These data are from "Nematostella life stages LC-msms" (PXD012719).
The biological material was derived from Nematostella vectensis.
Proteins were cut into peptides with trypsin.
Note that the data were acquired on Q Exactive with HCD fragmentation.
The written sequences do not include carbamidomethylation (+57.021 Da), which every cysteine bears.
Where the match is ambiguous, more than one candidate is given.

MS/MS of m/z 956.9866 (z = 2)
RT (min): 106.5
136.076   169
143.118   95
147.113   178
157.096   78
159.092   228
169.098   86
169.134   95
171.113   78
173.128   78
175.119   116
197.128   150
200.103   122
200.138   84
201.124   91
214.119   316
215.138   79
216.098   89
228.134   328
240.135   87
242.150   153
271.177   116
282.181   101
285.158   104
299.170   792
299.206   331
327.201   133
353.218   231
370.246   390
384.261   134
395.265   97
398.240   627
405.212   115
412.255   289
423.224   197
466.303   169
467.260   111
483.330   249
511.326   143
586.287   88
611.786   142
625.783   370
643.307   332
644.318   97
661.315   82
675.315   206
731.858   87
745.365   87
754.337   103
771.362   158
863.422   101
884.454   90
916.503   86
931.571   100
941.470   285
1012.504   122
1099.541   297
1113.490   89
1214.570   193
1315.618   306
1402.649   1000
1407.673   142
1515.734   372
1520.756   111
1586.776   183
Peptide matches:
1) VGGLAISTDSAGLQGYFEK (confident)
Explained intensity: 67%
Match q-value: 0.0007
Protein: RRM domain-containing protein (NEMVEDRAFT_v1g129799, A7SSE1)
Protein positions: 5-23
Precursor neutral mass: 1911.959 Da
Peptide ends: one end was not made by the enzyme
Ion assignments: 1402.649: y13; 299.170: int GLQ; 398.240: b5; 370.246: a5; 1515.734: y14; 643.307: y5; 299.206: a4; 228.134: int GGL; 214.119: b3; 1315.618: y12; 1099.541: y10; 941.470: y8; 483.330: a6; 423.224: y3; 1214.570: y11; 1586.776: y15; 147.113: y1; 136.076: immonium Y; 771.362: y6; 242.150: int LQ; 511.326: b6; 327.201: b4; 1012.504: y9; 405.212: y3-H2O; 754.337: y6-NH3; 143.118: int GL-CO; 201.124: int IS; 884.454: y7; 216.098: int SAG; 586.287: y4; 173.128: int IS-CO; 171.113: int GL; 157.096: b2